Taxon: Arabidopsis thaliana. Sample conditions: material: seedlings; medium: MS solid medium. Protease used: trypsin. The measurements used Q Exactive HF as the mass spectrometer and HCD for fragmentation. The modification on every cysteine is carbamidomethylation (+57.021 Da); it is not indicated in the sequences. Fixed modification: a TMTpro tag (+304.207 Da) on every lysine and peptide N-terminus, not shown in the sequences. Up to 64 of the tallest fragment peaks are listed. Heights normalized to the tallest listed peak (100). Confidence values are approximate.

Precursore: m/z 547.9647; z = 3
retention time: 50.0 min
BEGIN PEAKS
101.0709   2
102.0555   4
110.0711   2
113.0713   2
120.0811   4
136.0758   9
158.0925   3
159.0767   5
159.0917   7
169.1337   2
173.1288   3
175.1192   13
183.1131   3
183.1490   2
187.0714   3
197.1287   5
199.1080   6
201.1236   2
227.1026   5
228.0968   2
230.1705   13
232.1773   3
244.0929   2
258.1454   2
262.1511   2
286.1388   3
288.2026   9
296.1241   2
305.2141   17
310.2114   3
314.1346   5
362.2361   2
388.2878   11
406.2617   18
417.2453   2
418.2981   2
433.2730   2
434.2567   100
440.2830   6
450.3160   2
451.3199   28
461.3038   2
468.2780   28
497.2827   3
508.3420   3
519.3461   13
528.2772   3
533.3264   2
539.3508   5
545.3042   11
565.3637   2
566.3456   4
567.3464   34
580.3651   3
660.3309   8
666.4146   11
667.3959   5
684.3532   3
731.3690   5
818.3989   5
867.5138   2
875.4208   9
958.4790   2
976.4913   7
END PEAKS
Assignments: 175.1192 [y1] | 288.2026 [y2] | 417.2453 [y3] | 545.3042 [y4] | 660.3309 [y5] | 731.3690 [y6] | 818.3989 [y7] | 875.4208 [y8] | 468.2780 [b1] | 567.3464 [b2] | 666.4146 [b3] | 158.0925 [y1-NH3] | 528.2772 [y4-NH3] | 440.2830 [a1] | 539.3508 [a2] | 258.1454 [VTG internal] | 101.0709 [imm Q] | 102.0555 [imm E] | 136.0758 [imm Y] | 305.2141 [tag ion]
Peptide candidates:
1. YVVTGSADQELR 0.99
Modifications: only the fixed ones
Molecular formula: C65[13C]7H117N17[15N]2O24
Calculated mass: 1640.8694 Da
Mass error: +1.7 ppm
Matched intensity: 38%